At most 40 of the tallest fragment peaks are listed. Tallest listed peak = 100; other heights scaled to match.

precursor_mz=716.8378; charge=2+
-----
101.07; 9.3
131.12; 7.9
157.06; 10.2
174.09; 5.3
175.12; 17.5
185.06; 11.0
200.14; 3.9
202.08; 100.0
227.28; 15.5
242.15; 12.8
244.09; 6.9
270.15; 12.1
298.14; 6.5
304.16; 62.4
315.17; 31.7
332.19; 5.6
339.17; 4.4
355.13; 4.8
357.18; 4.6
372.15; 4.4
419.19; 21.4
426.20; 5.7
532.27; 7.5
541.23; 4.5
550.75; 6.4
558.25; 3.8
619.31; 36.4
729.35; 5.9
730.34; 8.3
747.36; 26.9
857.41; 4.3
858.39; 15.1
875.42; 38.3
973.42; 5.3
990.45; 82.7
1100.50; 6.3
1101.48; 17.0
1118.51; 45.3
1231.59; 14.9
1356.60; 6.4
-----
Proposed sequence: SNLQDQQSIDER
Conf.: 99%
Mods: none; Elemental formula: C56H93N19O25; Calculated mass: 1431.6590 Da; Intensity explained: 90%; Backbone bonds with an ion: 10 of 11; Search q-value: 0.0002; Order not shown by the fragments: S1-N2
Labelled peaks:
  101.07 immonium Q
  174.09 a2
  175.12 y1
  185.06 b2-NH3
  202.08 b2
  242.15 int. LQ
  244.09 int. QD
  298.14 b3-NH3
  304.16 y2
  315.17 b3
  357.18 int. LQD
  372.15 int. QDQ
  419.19 y3
  426.20 b4-NH3
  532.27 y4
  541.23 b5-NH3
  550.75 y9-H2O^2+
  558.25 b5
  619.31 y5
  729.35 y6-H2O
  730.34 y6-NH3
  747.36 y6
  857.41 y7-H2O
  858.39 y7-NH3
  875.42 y7
  973.42 y8-NH3
  990.45 y8
  1100.50 y9-H2O
  1101.48 y9-NH3
  1118.51 y9
  1231.59 y10

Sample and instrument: Digestion enzyme: trypsin. The fragmentation method was HCD.